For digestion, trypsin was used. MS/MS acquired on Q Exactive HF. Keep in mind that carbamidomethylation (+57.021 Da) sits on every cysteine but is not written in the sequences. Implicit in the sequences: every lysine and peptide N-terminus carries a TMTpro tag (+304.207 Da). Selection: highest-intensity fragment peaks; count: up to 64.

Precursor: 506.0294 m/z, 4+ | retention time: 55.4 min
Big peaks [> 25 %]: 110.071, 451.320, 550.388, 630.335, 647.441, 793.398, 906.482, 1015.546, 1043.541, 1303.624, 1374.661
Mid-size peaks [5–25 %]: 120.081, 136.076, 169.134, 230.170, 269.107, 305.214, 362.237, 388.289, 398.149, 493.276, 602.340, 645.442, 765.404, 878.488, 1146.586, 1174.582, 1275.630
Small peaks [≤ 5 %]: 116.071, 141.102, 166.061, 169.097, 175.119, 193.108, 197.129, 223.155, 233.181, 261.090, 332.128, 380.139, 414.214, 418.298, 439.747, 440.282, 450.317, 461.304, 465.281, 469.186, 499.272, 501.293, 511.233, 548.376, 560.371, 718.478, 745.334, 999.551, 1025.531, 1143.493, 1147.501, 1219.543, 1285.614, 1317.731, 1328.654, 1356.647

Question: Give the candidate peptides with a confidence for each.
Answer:
  GMHYLHMEAPVK	firm, 99%

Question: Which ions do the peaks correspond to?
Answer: 451.320 (y1); 550.388 (y2); 647.441 (y3); 718.478 (y4); 362.237 (b1); 493.276 (b2); 630.335 (b3); 793.398 (b4); 906.482 (b5); 1043.541 (b6); 1174.582 (b7); 1303.624 (b8); 1374.661 (b9); 1025.531 (b6-H2O); 1285.614 (b8-H2O); 1356.647 (b9-H2O); 465.281 (a2); 602.340 (a3); 765.404 (a4); 878.488 (a5); 1015.546 (a6); 1146.586 (a7); 1275.630 (a8); 141.102 (internal-AP-CO); 169.097 (internal-AP); 169.134 (internal-PV-CO); 197.129 (internal-PV); 261.090 (internal-ME); 269.107 (internal-MH); 332.128 (internal-MEA); 380.139 (internal-HME-H2O); 398.149 (internal-HME); 414.214 (internal-HYL); 469.186 (internal-HMEA); 511.233 (internal-LHME); 110.071 (immonium H); 136.076 (immonium Y); 305.214 (intact tag)

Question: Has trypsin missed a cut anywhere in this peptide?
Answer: Missed cleavages: none.

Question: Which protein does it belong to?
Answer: Mitogen-activated protein kinase kinase kinase 20 (Map3k20, D4AE17), residues 117 to 128.

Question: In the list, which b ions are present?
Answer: b1, b2, b3, b4, b5, b6, b7, b8 and b9.

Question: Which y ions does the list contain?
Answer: y1, y2, y3 and y4.